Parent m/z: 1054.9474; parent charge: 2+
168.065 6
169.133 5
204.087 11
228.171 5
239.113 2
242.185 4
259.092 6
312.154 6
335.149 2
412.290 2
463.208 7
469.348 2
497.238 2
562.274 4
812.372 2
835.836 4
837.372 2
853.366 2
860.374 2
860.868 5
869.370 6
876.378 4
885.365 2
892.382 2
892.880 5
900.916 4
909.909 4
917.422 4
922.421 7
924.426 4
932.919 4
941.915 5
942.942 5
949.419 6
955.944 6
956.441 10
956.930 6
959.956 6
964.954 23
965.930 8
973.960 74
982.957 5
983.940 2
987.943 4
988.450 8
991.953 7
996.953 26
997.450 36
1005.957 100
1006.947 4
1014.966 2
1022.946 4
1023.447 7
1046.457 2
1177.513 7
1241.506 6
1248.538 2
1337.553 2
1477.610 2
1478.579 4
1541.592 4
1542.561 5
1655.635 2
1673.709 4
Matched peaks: {"335.149": "y2 +C(+57.02)R", "463.208": "y3 +Q", "562.274": "y4 +V", "922.421": "y7 +C(+57.02)SI", "1241.506": "y10 +GM(+15.99)D", "869.370": "y15 2+", "259.092": "b2 +EE", "1177.513": "y10-CH4SO", "1248.538": "y11-CH4SO", "1477.610": "y13-CH4SO", "837.372": "y15-CH4SO 2+"}
First choice: EEIPVDNAGM(+15.99)DC(+57.02)SIVQC(+57.02)R (prob. 0.80) / none of these (prob. 0.20)
Observed mass: 2107.880 Da

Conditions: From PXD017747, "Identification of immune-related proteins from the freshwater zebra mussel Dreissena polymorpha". The sample analysed here came from Dreissena polymorpha. Cleavage enzyme: trypsin. Instrument: Q Exactive HF.